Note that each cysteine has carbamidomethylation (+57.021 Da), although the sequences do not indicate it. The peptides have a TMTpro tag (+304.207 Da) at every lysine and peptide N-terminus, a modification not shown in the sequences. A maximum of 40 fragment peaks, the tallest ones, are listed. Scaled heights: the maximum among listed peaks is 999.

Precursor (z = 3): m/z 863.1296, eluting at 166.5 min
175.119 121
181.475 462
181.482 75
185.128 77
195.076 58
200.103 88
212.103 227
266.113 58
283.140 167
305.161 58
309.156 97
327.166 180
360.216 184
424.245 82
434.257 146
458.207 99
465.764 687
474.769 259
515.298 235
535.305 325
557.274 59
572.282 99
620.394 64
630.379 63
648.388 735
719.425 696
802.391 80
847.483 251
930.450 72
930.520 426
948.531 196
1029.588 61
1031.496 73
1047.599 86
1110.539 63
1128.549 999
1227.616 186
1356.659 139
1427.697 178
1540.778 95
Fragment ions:
175.12: y1
185.13: int. LA
200.10: int. AQ
305.16: y2-NH3
309.16: int. PTQ-H2O
327.17: int. PTQ
434.26: b1
458.21: int. PTQM
535.31: b2
557.27: int. PTQMV
572.28: y4
620.39: a3
630.38: b3-H2O
648.39: b3
719.43: b4
802.39: y6
847.48: b5
930.45: y7
930.52: b6-H2O
948.53: b6
1029.59: b7-H2O
1031.50: y8
1047.60: b7
1110.54: y9-H2O
1128.55: y9
1227.62: y10
1356.66: y11
1427.70: y12
1540.78: y13
Peptide candidates:
  ETLAQTVLAEVPTQMVSYFR (prob. 0.99)
Modified residues: only the fixed ones
Molecular formula: C110[13C]7H188N26[15N]2O35S
Theoretical neutral mass: 2586.3688 Da
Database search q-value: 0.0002
Organism: Mus musculus
Measured neutral mass: 2586.367 Da

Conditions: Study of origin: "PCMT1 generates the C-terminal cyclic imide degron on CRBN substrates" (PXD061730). The study covers Homo sapiens and Mus musculus. Experimental condition: run type: fraction series; material: hippocampus; tmt channels: wild type and Crbn knockout mice (4 each); fraction: 4. Cleaved with trypsin. Instrument: Orbitrap Eclipse (fragmentation by HCD).